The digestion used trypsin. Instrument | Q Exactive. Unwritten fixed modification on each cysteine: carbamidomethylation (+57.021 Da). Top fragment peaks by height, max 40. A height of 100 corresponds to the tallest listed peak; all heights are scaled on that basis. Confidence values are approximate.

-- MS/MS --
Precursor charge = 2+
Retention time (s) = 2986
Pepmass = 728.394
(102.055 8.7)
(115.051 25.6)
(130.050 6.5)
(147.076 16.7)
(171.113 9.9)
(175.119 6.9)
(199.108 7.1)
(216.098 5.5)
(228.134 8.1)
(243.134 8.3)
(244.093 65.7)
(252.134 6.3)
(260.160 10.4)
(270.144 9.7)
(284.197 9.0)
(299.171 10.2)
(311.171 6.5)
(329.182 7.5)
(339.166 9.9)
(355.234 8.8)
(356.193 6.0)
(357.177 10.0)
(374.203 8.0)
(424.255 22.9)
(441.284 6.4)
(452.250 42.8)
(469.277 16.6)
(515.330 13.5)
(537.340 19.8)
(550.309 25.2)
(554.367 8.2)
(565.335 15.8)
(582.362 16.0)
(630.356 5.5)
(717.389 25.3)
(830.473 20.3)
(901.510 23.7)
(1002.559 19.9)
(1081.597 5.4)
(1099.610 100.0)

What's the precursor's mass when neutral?
Evaluating 2 × (m/z − 1.00728) gives 1454.773 Da.

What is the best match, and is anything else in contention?
GGELPTALSDQVLR
Probability correct: 99%
Alternative assignments: nothing close

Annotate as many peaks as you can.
[(175.119, "y1 +R"), (515.330, "y4 +QVL"), (630.356, "y5 +D"), (717.389, "y6 +S"), (830.473, "y7 +L"), (901.510, "y8 +A"), (1002.559, "y9 +T"), (1099.610, "y10 +P"), (550.309, "y10^2"), (115.051, "b2 +GG"), (244.093, "b3 +E"), (357.177, "b4 +L"), (1081.597, "y10-18"), (339.166, "b4-18"), (216.098, "a3"), (329.182, "a4"), (171.113, "internal PT-28"), (199.108, "internal PT"), (228.134, "internal QV"), (243.134, "internal EL"), (252.134, "internal PTA-18"), (270.144, "internal PTA"), (102.055, "E immonium")]